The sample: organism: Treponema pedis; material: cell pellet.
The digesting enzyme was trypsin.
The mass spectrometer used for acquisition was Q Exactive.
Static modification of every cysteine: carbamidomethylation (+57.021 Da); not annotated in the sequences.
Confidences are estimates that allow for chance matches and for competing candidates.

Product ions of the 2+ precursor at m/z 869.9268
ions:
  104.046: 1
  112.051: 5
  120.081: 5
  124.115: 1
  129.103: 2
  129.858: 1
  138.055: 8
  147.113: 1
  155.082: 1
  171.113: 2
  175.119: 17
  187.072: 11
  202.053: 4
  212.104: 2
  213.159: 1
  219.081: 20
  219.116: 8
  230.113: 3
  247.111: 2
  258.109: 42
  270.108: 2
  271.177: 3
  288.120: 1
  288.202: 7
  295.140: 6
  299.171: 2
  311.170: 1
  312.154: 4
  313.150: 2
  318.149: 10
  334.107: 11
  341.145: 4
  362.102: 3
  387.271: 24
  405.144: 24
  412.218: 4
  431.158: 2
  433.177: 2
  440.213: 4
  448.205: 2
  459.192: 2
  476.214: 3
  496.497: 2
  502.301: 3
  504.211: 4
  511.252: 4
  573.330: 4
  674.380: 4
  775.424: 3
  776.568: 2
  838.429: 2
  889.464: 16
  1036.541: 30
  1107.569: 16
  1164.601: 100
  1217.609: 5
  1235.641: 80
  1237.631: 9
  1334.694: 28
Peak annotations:
175.12,y1 +R
288.20,y2 +L
387.27,y3 +V
502.30,y4 +D
573.33,y5 +A
674.38,y6 +T
775.42,y7 +T
889.46,y8 +N
1036.54,y9 +F
1107.57,y10 +A
1164.60,y11 +G
1235.64,y12 +A
1334.69,y13 +V
187.07,b2 +AD
258.11,b3 +A
405.14,b4 +M(ox)
504.21,b5 +V
271.18,y2-NH3
1217.61,y12-H2O
341.15,b4-CH4SO
440.21,b5-CH4SO
511.25,b6-CH4SO
230.11,a3
476.21,a5
171.11,VA internal
213.16,VL internal
219.08,AM(ox) internal
219.12,M(ox)V-CO internal
247.11,M(ox)V internal
270.11,TAD-H2O internal
288.12,TAD internal
299.17,VAGA internal
318.15,AM(ox)V internal
334.11,DAM(ox) internal
433.18,DAM(ox)V internal
120.08,Imm-F
Interpretation: ADAM(ox)VAGAFNTTADVLR
Confidence: confident
Other possibilities: none
Modifications: oxidation on M4
Chemical formula: C73H119N21O26S
Error: +2.0 ppm
Matched intensity: 88%
Protein: Phosphate acetyltransferase (pta, S6A3H8)
Observed mass: 1737.839 Da
Order taken from the database: A1-D2